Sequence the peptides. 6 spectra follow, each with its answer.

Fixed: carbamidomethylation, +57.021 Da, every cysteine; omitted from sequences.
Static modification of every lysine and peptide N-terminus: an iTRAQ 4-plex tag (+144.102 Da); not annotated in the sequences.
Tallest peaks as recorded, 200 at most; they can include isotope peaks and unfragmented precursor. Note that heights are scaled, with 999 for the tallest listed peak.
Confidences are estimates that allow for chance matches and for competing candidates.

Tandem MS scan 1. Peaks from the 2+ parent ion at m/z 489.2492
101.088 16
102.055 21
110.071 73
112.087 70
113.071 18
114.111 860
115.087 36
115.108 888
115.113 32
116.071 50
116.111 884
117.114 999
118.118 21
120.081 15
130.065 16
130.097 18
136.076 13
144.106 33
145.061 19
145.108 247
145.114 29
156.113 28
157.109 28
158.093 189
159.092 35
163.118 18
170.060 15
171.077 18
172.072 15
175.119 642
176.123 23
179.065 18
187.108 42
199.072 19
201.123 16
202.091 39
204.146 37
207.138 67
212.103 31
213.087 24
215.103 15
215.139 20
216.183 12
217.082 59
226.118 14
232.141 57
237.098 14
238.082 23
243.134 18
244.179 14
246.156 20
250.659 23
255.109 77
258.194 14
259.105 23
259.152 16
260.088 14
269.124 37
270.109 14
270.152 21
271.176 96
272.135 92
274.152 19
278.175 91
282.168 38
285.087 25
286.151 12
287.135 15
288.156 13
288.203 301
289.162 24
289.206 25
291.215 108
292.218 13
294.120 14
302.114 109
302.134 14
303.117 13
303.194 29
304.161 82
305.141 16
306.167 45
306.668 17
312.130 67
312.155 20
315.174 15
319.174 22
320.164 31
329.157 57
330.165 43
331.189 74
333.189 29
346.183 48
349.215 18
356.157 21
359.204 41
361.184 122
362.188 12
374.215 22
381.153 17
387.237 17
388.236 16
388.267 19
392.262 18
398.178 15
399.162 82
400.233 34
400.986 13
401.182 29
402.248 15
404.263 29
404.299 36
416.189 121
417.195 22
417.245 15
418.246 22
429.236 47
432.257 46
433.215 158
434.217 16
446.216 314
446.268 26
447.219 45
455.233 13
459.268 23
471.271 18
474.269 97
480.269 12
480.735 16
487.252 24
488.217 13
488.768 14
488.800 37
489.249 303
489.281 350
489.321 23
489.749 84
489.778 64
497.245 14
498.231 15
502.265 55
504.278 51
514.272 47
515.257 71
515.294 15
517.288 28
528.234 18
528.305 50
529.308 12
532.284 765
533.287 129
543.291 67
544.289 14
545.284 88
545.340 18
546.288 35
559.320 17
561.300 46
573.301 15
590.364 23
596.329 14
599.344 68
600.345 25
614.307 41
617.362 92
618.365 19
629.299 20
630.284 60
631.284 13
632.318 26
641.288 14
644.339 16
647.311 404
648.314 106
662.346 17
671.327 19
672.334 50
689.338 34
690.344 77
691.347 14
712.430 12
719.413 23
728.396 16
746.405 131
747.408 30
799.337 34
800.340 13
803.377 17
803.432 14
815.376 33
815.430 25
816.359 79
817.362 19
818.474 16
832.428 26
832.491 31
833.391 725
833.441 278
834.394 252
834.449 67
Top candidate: WDVSGNR
Assignment confidence: 0.99
Share of listed intensity explained: 56%
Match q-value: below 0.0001
Ion assignments: 112.087 (immonium R-NH3), 114.111 (reporter), 115.108 (reporter), 115.113 (reporter), 116.111 (reporter), 117.114 (reporter), 118.118 (reporter iso1), 145.061 (internal SG), 145.108 (tag ion), 157.109 (y1-H2O), 158.093 (y1-NH3), 159.092 (immonium W), 172.072 (internal GN), 175.119 (y1), 176.123 (y1 iso1), 187.108 (internal VS), 215.103 (internal DV), 259.105 (internal SGN), 272.135 (y2-NH3), 289.162 (y2), 302.134 (internal DVS), 303.194 (a1), 329.157 (y3-NH3), 331.189 (b1), 346.183 (y3), 416.189 (y4-NH3), 417.195 (y4-NH3 iso1), 433.215 (y4), 434.217 (y4 iso1), 446.216 (b2), 447.219 (b2 iso1), 480.735 (precursor-NH3 2+), 489.249 (precursor 2+), 489.749 (precursor 2+ iso1), 514.272 (y5-H2O), 515.257 (y5-NH3), 517.288 (a3), 532.284 (y5), 533.287 (y5 iso1), 545.284 (b3), 546.288 (b3 iso1), 614.307 (b4-H2O), 629.299 (y6-H2O), 630.284 (y6-NH3), 631.284 (y6-NH3 iso1), 632.318 (b4), 647.311 (y6), 648.314 (y6 iso1), 671.327 (b5-H2O), 689.338 (b5), 803.377 (b6)

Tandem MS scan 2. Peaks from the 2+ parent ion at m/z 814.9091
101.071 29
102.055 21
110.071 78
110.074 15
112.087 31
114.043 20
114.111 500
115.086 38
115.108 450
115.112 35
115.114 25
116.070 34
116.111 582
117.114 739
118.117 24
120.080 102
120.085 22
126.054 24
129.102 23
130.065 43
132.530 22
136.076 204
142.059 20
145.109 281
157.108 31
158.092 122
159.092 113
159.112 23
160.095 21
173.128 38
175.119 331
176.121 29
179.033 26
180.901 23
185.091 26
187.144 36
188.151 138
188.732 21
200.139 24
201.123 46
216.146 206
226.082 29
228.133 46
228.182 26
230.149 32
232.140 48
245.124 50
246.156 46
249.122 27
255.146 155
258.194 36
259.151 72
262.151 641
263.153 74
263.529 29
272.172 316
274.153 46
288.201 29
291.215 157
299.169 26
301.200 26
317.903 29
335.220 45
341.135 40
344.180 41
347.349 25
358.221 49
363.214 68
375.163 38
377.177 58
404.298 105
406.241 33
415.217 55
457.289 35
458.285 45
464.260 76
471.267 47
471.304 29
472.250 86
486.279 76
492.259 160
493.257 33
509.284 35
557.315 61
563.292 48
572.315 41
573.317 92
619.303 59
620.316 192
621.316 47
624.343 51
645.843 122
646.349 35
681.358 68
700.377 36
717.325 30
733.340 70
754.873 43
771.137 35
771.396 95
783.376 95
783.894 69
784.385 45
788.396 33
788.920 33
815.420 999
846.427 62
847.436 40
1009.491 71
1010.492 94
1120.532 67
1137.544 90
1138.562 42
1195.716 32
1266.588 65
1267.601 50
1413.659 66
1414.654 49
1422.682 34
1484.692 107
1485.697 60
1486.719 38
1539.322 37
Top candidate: AFEQYLNLEDSR
Assignment confidence: 0.99
Share of listed intensity explained: 56%
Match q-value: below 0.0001
Ion assignments: 101.071 (immonium Q), 102.055 (immonium E), 112.087 (immonium R-NH3), 114.111 (reporter), 115.108 (reporter), 115.112 (reporter), 115.114 (reporter), 116.111 (reporter), 117.114 (reporter), 118.117 (reporter iso1), 120.080 (immonium F), 136.076 (immonium Y), 145.109 (tag ion), 157.108 (y1-H2O), 158.092 (y1-NH3), 175.119 (y1), 176.121 (y1 iso1), 188.151 (a1), 200.139 (internal LN-CO), 216.146 (b1), 228.133 (internal LN), 245.124 (y2-NH3), 262.151 (y2), 263.153 (y2 iso1), 335.220 (a2), 363.214 (b2), 377.177 (y3), 464.260 (a3), 492.259 (b3), 619.303 (y5), 620.316 (b4), 621.316 (b4 iso1), 733.340 (y6), 783.376 (b5), 784.385 (b5 iso1), 846.427 (y7), 847.436 (y7 iso1), 1009.491 (y8), 1010.492 (b7), 1120.532 (y9-NH3), 1137.544 (y9), 1266.588 (y10), 1267.601 (y10 iso1), 1413.659 (y11), 1414.654 (y11 iso1)

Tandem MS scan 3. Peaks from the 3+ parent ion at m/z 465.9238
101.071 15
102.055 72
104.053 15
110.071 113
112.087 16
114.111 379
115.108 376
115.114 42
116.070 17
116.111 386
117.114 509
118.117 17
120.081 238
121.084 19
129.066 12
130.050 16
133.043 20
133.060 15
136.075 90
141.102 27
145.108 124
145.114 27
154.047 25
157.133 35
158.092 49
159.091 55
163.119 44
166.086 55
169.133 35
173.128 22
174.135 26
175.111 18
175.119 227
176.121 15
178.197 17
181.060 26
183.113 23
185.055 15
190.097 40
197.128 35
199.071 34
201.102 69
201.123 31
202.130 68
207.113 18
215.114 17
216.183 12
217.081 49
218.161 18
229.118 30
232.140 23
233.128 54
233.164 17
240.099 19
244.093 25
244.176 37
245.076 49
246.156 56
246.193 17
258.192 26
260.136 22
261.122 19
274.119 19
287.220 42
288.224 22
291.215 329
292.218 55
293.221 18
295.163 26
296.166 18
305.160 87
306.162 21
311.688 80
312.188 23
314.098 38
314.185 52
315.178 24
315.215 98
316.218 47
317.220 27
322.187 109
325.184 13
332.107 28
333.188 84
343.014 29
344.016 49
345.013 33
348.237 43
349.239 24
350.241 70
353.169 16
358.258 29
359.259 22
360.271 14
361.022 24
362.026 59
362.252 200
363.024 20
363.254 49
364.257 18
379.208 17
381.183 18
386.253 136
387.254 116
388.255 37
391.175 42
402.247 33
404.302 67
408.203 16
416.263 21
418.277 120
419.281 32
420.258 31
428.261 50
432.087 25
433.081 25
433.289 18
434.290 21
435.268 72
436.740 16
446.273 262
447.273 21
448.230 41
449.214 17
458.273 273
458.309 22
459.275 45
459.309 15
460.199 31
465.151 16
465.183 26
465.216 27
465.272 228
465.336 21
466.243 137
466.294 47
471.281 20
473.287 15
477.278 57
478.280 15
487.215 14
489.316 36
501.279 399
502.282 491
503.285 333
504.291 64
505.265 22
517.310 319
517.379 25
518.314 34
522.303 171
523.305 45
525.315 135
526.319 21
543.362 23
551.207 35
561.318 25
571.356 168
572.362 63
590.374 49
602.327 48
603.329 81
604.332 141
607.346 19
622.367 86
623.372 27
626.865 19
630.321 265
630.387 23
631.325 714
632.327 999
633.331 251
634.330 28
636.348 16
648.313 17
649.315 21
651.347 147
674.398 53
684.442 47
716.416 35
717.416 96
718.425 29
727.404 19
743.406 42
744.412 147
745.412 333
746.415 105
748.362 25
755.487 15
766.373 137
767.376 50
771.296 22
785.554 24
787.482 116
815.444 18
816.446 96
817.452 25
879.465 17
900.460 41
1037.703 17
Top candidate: TSLALDESLFR
Assignment confidence: 0.99
Share of listed intensity explained: 30%
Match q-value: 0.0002
Ion assignments: 102.055 (immonium E), 112.087 (immonium R-NH3), 114.111 (reporter), 115.108 (reporter), 115.114 (reporter), 116.111 (reporter), 117.114 (reporter), 118.117 (reporter iso1), 120.081 (immonium F), 121.084 (immonium F iso1), 145.108 (tag ion), 158.092 (y1-NH3), 175.119 (y1), 176.121 (y1 iso1), 218.161 (a1), 246.156 (b1), 305.160 (y2-NH3), 306.162 (y2-NH3 iso1), 314.098 (internal DES-H2O), 315.178 (b2-H2O), 322.187 (y2), 332.107 (internal DES), 333.188 (b2), 418.277 (a3), 419.281 (a3 iso1), 428.261 (b3-H2O), 435.268 (y3), 446.273 (b3), 447.273 (b3 iso1), 489.316 (a4), 504.291 (y4-H2O), 517.310 (b4), 518.314 (b4 iso1), 522.303 (y4), 523.305 (y4 iso1), 651.347 (y5), 727.404 (b6-H2O), 748.362 (y6-H2O), 766.373 (y6), 767.376 (y6 iso1)

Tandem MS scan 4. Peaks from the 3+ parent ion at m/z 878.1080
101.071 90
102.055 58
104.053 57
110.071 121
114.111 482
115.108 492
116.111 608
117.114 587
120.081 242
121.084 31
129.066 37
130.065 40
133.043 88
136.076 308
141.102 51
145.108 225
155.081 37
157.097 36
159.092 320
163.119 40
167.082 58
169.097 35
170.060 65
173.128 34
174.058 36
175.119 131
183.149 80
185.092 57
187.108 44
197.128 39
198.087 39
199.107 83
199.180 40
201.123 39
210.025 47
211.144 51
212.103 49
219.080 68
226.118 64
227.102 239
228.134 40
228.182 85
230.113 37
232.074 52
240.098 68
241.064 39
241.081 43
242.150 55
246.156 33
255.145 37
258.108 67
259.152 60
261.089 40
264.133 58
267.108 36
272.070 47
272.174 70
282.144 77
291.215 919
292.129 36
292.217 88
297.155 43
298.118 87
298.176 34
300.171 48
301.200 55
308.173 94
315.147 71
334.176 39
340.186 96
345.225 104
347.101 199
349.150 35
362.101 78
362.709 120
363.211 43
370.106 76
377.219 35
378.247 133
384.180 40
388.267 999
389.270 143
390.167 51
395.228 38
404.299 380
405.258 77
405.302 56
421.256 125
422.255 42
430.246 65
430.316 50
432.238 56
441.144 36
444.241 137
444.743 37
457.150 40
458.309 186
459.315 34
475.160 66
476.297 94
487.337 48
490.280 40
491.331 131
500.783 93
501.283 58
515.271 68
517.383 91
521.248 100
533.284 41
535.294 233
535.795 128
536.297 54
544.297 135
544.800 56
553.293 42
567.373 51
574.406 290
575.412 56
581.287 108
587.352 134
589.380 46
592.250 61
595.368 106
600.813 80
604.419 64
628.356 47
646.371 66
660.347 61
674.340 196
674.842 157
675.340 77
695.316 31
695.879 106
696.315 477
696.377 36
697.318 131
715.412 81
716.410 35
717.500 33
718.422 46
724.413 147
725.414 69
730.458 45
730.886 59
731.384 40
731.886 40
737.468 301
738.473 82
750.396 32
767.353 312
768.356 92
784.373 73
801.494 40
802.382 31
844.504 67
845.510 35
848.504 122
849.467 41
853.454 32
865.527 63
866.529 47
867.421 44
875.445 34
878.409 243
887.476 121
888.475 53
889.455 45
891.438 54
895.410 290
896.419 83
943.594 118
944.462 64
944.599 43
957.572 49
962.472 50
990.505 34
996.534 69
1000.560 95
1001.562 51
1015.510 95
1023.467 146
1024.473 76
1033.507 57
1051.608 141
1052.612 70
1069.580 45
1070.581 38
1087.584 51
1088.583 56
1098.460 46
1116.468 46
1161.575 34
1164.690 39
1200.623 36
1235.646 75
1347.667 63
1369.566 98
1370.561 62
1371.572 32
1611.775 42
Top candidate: YLCDAQQCADVIWQYGLLK
Assignment confidence: 0.99
Share of listed intensity explained: 43%
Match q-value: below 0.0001
Ion assignments: 101.071 (immonium Q), 114.111 (reporter), 115.108 (reporter), 116.111 (reporter), 117.114 (reporter), 133.043 (immonium C(cam)), 136.076 (immonium Y), 145.108 (tag ion), 159.092 (immonium W), 291.215 (y1), 292.217 (y1 iso1), 308.173 (b1), 334.176 (internal YGL), 347.101 (internal CDA), 349.150 (internal QYG), 404.299 (y2), 405.302 (y2 iso1), 421.256 (b2), 422.255 (b2 iso1), 475.160 (internal CDAQ), 517.383 (y3), 553.293 (a3), 574.406 (y4), 575.412 (y4 iso1), 581.287 (b3), 696.315 (b4), 697.318 (b4 iso1), 737.468 (y5), 738.473 (y5 iso1), 767.353 (b5), 768.356 (b5 iso1), 848.504 (y6-NH3), 865.527 (y6), 866.529 (y6 iso1), 867.421 (a6), 895.410 (b6), 896.419 (b6 iso1), 1023.467 (b7), 1024.473 (b7 iso1), 1051.608 (y7), 1052.612 (y7 iso1), 1164.690 (y8), 1369.566 (b10), 1370.561 (b10 iso1), 1371.572 (b10 iso2)

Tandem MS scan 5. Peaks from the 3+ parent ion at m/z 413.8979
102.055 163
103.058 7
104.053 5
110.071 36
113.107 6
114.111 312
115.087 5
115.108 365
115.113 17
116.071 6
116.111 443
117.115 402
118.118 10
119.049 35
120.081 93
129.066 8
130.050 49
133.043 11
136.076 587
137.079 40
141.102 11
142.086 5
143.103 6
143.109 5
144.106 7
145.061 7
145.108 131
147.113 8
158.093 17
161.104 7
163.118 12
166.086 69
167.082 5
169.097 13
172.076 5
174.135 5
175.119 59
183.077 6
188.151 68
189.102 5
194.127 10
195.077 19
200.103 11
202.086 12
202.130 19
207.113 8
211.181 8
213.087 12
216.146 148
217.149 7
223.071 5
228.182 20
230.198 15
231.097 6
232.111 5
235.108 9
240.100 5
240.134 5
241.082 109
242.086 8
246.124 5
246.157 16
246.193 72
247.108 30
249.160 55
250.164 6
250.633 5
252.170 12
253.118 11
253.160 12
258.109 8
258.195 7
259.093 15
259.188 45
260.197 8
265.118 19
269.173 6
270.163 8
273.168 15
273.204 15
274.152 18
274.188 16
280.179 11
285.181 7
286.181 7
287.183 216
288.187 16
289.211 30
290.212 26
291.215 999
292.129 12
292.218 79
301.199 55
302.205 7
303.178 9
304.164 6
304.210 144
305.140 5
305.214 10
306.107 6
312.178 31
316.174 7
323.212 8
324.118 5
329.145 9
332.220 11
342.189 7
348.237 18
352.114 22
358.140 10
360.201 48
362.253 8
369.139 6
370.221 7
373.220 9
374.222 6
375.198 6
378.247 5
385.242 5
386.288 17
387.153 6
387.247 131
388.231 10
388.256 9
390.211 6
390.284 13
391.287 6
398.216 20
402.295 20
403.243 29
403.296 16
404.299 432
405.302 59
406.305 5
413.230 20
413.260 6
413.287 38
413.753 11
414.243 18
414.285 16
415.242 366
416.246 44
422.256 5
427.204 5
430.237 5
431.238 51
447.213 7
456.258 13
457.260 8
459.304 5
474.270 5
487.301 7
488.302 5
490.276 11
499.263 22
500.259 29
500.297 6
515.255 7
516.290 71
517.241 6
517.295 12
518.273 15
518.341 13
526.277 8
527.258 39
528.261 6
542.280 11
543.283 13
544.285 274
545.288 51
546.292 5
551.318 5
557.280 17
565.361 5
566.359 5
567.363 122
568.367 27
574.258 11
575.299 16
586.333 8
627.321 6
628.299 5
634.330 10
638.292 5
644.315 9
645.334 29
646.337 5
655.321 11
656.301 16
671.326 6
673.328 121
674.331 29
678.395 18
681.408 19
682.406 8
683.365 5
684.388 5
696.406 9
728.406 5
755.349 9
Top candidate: AAQEEYIK
Assignment confidence: 0.99
Share of listed intensity explained: 70%
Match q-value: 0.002
Ion assignments: 102.055 (immonium E), 103.058 (immonium E iso1), 114.111 (reporter), 115.108 (reporter), 115.113 (reporter), 116.111 (reporter), 117.115 (reporter), 118.118 (reporter iso1), 136.076 (immonium Y), 137.079 (immonium Y iso1), 145.108 (tag ion), 188.151 (a1), 200.103 (internal AQ), 216.146 (b1), 217.149 (b1 iso1), 231.097 (internal EE-CO), 240.100 (internal QE-H2O), 241.082 (internal EE-H2O), 242.086 (internal EE-H2O iso1), 258.109 (internal QE), 259.093 (internal EE), 259.188 (a2), 269.173 (b2-H2O), 273.204 (y1-H2O), 274.188 (y1-NH3), 287.183 (b2), 288.187 (b2 iso1), 291.215 (y1), 292.218 (y1 iso1), 329.145 (internal AQE), 342.189 (y7 3+), 369.139 (internal QEE-H2O), 386.288 (y2-H2O), 387.153 (internal QEE), 387.247 (a3), 398.216 (b3-NH3), 404.299 (y2), 405.302 (y2 iso1), 406.305 (y2 iso2), 516.290 (a4), 517.295 (a4 iso1), 526.277 (b4-H2O), 527.258 (b4-NH3), 528.261 (b4-NH3 iso1), 544.285 (b4), 545.288 (b4 iso1), 546.292 (b4 iso2), 567.363 (y3), 568.367 (y3 iso1), 645.334 (a5), 646.337 (a5 iso1), 655.321 (b5-H2O), 656.301 (b5-NH3), 673.328 (b5), 674.331 (b5 iso1), 678.395 (y4-H2O), 696.406 (y4)

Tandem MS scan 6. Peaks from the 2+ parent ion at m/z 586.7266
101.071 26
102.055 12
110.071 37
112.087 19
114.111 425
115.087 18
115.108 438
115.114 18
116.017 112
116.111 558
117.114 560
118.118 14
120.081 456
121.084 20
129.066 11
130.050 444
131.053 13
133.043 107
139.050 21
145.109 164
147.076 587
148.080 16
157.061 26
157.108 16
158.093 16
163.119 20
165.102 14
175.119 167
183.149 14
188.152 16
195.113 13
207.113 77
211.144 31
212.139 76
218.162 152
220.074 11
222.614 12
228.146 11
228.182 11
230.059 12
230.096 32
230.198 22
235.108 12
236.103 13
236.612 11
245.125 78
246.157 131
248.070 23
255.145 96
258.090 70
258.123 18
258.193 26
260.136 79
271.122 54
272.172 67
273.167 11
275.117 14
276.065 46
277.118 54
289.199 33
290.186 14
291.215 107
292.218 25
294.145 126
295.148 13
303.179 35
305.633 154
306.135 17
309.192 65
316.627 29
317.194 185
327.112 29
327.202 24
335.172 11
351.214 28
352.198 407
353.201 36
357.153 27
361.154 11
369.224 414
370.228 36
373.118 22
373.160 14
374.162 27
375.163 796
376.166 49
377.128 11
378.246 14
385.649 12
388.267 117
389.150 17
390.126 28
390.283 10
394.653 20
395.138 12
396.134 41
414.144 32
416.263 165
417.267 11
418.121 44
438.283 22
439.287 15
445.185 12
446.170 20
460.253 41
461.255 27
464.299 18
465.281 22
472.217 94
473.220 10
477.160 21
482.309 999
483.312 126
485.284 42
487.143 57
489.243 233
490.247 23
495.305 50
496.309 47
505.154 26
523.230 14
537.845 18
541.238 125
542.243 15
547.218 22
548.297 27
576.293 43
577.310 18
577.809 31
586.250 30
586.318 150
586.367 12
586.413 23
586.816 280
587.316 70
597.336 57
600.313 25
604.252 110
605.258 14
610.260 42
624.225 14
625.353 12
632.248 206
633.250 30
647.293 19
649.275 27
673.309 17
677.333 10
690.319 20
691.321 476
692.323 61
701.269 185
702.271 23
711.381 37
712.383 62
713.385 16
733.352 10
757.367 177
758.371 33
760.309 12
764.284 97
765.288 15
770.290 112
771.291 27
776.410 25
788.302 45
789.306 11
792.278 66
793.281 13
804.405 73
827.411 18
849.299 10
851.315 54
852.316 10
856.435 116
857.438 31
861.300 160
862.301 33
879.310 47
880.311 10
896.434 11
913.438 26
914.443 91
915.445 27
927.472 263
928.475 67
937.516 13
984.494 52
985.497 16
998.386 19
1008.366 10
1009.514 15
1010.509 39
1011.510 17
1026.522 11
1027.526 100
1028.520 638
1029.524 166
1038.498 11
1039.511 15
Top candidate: DDPCCSFQ
Assignment confidence: 0.99
Share of listed intensity explained: 38%
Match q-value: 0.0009
Ion assignments: 101.071 (immonium Q), 114.111 (reporter), 115.108 (reporter), 115.114 (reporter), 116.111 (reporter), 117.114 (reporter), 118.118 (reporter iso1), 120.081 (immonium F), 121.084 (immonium F iso1), 129.066 (y1-H2O), 130.050 (y1-NH3), 131.053 (y1-NH3 iso1), 133.043 (immonium C(cam)), 145.109 (tag ion), 147.076 (y1), 148.080 (y1 iso1), 260.136 (b1), 277.118 (y2-NH3), 294.145 (y2), 295.148 (y2 iso1), 357.153 (b2-H2O), 373.118 (internal DPC), 375.163 (b2), 376.166 (b2 iso1), 377.128 (internal CSF-H2O), 395.138 (internal CSF), 418.121 (internal PCC), 472.217 (b3), 473.220 (b3 iso1), 505.154 (internal PCCS), 604.252 (a4), 605.258 (a4 iso1), 632.248 (b4), 633.250 (b4 iso1), 764.284 (a5), 765.288 (a5 iso1), 792.278 (b5), 793.281 (b5 iso1), 851.315 (a6), 852.316 (a6 iso1), 861.300 (b6-H2O), 862.301 (b6-H2O iso1), 879.310 (b6), 880.311 (b6 iso1), 1008.366 (b7-H2O)

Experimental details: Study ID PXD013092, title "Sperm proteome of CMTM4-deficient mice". The material is from Mus musculus. Conditions of this sample: material: sperm; itraq mix: Cmtm4 knockout and wild type. enzyme=trypsin. The instrument was Q Exactive.